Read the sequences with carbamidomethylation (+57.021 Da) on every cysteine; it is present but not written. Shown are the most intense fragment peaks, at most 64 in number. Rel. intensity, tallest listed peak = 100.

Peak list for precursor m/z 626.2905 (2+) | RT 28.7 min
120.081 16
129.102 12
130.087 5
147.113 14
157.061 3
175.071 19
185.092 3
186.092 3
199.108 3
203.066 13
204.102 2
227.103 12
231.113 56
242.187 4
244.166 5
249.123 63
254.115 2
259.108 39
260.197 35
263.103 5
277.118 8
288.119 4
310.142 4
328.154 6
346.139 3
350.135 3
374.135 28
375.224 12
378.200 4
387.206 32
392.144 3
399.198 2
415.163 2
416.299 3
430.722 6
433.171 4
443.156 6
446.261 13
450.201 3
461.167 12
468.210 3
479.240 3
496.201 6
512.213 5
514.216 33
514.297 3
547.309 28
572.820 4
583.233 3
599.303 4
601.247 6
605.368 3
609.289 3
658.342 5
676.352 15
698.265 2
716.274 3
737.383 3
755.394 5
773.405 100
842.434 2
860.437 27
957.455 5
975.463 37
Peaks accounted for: 147.113 [y1], 260.197 [y2], 375.224 [y3], 446.261 [y4], 547.309 [y5], 676.352 [y6], 773.405 [y7], 387.206 [y7^2], 860.437 [y8], 430.722 [y8^2], 975.463 [y9], 277.118 [b2], 392.144 [b3], 129.102 [y1-H2O], 130.087 [y1-NH3], 242.187 [y2-H2O], 658.342 [y6-H2O], 755.394 [y7-H2O], 378.200 [y7-H2O^2], 957.455 [y9-H2O], 259.108 [b2-H2O], 374.135 [b3-H2O], 461.167 [b4-H2O], 249.123 [a2], 175.071 [int. DS-CO], 185.092 [int. SP], 199.108 [int. PE-CO], 203.066 [int. DS], 227.103 [int. PE], 263.103 [int. FD], 288.119 [int. TAD], 350.135 [int. FDS], 514.216 [int. PETAD], 120.081 [imm(F)]
Proposed sequence: EFDSPETADLK
How sure: firm
Modifications: none; Elemental formula: C54H82N12O22; Precursor error: -0.2 ppm; Matched intensity: 80%; Observed mass: 1250.566 Da

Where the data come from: Experimental condition: run type: standard. Fragmentation was done with HCD. The sample consists of synthetic peptides.